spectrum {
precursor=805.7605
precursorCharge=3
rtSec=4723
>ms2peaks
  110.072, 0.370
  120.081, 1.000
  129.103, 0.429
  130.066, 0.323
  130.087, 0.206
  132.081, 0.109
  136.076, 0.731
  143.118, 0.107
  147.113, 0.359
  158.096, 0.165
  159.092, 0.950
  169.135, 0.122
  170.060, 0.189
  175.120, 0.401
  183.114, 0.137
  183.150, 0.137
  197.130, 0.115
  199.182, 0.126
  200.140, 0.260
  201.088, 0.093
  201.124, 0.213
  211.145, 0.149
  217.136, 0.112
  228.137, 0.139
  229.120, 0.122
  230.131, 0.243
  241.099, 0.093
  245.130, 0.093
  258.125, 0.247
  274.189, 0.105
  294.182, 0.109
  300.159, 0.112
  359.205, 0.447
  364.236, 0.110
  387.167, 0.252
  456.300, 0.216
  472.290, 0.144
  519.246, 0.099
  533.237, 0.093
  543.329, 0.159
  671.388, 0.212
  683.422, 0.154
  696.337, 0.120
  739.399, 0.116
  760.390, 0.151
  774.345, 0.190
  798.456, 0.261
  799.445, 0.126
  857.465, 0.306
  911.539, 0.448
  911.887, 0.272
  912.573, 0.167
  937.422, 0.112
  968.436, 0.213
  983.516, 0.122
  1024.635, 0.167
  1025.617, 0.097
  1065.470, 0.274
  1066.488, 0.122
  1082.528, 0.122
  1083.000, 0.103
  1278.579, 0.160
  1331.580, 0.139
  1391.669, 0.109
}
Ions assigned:
m/z 175.120: y1 +R
m/z 456.300: y4 +PAI
m/z 683.422: y6 +NL
m/z 798.456: y7 +D
m/z 911.539: y8 +L
m/z 1024.635: y9 +I
m/z 774.345: b6
m/z 937.422: b7 +Y
m/z 1065.470: b8 +Q
m/z 533.237: b8^2
m/z 1278.579: b10 +VN
m/z 1391.669: b11 +L
m/z 696.337: b11^2
m/z 136.076: Imm-Y
Sequences that fit: {"ERIDEMYQVNLILDNLPAIR": "99%"}
Chemical formula: C106H175N29O33S
Calculated monoisotopic mass: 2414.2628 Da
Explained intensity: 25%
Backbone bonds with an ion: 10 of 19
Stretches of unproven order: E1-M6, V9-N10, N15-L16, P17-I19
Probable second peptide in the scan: LLHPFMPFVTEELWQALPSR/3 at m/z 804.42, with y3 359.205, b3 364.236, y4 472.290, y5 543.329, y6 671.388, b6 739.399, y7 857.465, b8 983.516

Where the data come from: For digestion, trypsin was used. MS/MS fragmentation: HCD.